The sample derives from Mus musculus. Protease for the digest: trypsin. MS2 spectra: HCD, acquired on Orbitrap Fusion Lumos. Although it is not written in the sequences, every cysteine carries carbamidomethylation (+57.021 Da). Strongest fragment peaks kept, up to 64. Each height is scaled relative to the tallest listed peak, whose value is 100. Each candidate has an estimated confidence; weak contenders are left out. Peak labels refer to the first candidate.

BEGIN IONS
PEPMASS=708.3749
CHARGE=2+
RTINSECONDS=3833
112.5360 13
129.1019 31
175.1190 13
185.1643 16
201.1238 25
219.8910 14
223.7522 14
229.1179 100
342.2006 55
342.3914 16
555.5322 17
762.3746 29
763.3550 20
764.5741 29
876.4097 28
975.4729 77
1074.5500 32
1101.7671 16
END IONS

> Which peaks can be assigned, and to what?
  175.1190 y1 +R
  762.3746 y7
  876.4097 y8 +N
  975.4729 y9 +V
  1074.5500 y10 +V
  229.1179 b2 +EV
  342.2006 b3 +L
  201.1238 a2

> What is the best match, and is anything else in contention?
#1 EVLVVNSQGEVSR	confident